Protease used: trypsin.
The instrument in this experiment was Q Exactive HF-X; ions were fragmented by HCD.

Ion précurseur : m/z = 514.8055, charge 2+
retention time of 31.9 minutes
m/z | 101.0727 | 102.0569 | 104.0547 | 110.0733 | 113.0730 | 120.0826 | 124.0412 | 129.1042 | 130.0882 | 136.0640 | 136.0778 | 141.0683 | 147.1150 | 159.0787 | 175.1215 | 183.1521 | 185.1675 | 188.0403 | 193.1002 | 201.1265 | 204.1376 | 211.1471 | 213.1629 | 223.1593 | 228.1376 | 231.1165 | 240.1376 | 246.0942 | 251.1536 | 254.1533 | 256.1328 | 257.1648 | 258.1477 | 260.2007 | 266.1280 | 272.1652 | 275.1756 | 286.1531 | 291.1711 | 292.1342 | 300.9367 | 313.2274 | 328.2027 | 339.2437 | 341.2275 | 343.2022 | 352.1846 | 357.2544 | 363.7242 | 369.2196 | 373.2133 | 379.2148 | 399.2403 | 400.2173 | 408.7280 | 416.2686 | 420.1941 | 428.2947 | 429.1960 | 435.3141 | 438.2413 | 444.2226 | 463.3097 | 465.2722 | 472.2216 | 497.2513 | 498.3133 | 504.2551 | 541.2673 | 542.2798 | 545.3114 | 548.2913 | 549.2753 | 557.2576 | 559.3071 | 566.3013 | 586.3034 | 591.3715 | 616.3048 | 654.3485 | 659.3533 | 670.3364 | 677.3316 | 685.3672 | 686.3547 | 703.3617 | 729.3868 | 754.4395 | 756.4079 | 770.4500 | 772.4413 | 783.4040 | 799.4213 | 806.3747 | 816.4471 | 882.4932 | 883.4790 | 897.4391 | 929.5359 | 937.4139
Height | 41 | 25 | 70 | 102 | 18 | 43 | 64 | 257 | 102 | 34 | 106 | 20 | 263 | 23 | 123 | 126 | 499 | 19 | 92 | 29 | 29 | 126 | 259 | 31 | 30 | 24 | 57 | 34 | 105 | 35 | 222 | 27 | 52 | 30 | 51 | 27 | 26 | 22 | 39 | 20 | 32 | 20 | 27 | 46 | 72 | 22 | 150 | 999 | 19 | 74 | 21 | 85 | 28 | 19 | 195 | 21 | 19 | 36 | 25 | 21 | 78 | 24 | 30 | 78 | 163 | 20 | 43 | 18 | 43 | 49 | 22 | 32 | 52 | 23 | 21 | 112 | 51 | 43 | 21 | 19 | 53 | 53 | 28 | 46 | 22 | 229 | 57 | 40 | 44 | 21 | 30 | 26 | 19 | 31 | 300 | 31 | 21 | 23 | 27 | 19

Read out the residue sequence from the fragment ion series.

Neutral mass 1027.596 Da (precursor m/z 514.8055, 2+).

y ladder as read from the C-terminus, with water plus a proton (19.018) as the base:
y1 147.1150: +128.0972 = K
y2 275.1756: +128.0606 = Q
y3 438.2413: +163.0657 = Y
y4 566.3013: +128.0600 = Q
y5 703.3617: +137.0604 = H
y6 816.4471: +113.0854 = L/I
y7 929.5359: +113.0888 = L/I
Remaining mass between the last y ion and MH+: 99.07 = V

Start at 1.007 (a proton) and follow the b series from the N-terminus:
b2 213.1629: +212.1556 = a gap that may be L/I + V (this step gives no order)
b4 463.3097: +250.1468 = a gap that may be H + L/I (this step gives no order)
b5 591.3715: +128.0618 = Q
b6 754.4395: +163.0680 = Y
b7 882.4932: +128.0537 = Q
The last b ion falls 128.10 short of MH+ minus water, which corresponds to K

The peptide that matches is VILHQYQK, with a calculated mass of 1027.581 Da. Caveat: nothing in these steps tells L from I.

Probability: 99%
Fragment ions: 185.1675 is a2; 816.4471 is y6; 147.1150 is y1; 213.1629 is b2; 129.1042 is y1-H2O; 703.3617 is y5; 408.7280 is y6²⁺; 352.1846 is y5²⁺; 566.3013 is y4; 136.0778 is Imm-Y; 110.0733 is Imm-H; 130.0882 is y1-NH3; 379.2148 is LHQ internal; 465.2722 is y7²⁺; 438.2413 is y3; 258.1477 is y2-NH3; 549.2753 is y4-NH3; 542.2798 is LHQY internal; 591.3715 is b5; 101.0727 is Imm-Q; 754.4395 is b6; 548.2913 is y4-H2O; 882.4932 is b7; 463.3097 is b4; 257.1648 is y2-H2O; 929.5359 is y7; 275.1756 is y2; 429.1960 is HQY internal; 557.2576 is HQYQ internal; 435.3141 is a4; 799.4213 is y6-NH3; 400.2173 is y6-NH3²⁺; 420.1941 is QYQ internal